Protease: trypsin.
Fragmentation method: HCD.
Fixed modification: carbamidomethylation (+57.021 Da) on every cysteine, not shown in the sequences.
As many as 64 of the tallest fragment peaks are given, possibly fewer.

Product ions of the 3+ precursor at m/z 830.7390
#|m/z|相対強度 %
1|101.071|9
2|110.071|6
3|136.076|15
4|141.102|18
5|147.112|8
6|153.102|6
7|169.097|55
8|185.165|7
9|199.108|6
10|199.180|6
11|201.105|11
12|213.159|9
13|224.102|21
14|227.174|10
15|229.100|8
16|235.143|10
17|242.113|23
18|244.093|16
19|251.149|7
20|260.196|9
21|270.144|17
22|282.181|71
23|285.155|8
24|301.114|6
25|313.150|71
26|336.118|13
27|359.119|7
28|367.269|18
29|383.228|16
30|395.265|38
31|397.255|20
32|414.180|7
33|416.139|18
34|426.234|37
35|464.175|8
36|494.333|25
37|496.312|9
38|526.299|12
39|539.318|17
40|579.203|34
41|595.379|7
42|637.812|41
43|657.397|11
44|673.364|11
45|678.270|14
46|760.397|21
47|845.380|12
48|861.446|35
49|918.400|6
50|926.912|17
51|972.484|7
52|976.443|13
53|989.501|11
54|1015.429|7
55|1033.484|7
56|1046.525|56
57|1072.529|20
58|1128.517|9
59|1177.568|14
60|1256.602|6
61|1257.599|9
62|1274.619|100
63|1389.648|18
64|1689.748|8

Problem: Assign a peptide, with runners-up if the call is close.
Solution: [Carbamyl]-TPALIVYGDQDPMGQTSFEHLK
Confidence in the match: 0.99
Alternative assignments: nothing close

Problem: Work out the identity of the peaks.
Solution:
101.07: imm. Q
110.07: imm. H
136.08: imm. Y
141.10: internal PA-CO
147.11: y1+
169.10: internal PA
185.17: internal IV-CO
199.18: internal LI-CO
201.11: internal PM-CO
213.16: internal IV
224.10: b2-H2O+
227.17: internal LI
229.10: internal PM
242.11: b2+
244.09: internal DQ
251.15: internal HL
260.20: y2+
282.18: internal PAL
285.16: a3+
301.11: internal GDQ
313.15: b3+
336.12: internal YGD
359.12: internal DQD
395.27: internal PALI
397.26: y3+
414.18: internal PMGQ
416.14: internal GDQD
426.23: b4+
464.18: internal YGDQ
494.33: internal PALIV
526.30: y4+
539.32: b5+
637.81: y11++
657.40: internal PALIVY
673.36: y5+
760.40: y6+
845.38: y15++
861.45: y7+
918.40: y16-NH3++
926.91: y16++
972.48: y8-NH3+
976.44: y17++
989.50: y8+
1046.53: y9+
1177.57: y10+
1256.60: y11-H2O+
1257.60: y11-NH3+
1274.62: y11+
1389.65: y12+
1689.75: y15+